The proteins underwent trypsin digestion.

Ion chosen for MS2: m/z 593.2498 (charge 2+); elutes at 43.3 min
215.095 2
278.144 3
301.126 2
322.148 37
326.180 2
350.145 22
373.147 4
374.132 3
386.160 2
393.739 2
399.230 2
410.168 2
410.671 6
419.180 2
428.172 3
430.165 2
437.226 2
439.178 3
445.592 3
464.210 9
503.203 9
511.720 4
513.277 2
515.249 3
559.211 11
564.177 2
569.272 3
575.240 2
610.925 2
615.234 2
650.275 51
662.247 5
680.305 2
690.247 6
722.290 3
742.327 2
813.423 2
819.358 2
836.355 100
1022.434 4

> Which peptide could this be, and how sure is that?
YWWGEGEMK (confident)

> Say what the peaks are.
836.355 (y7); 650.275 (y6); 322.148 (a2); 350.145 (b2); 503.203 (y8-NH3^2); 464.210 (y4); 511.720 (y8^2); 1022.434 (y8); 373.147 (internal WGE); 722.290 (b5); 410.168 (y7-NH3^2); 575.240 (b4-H2O)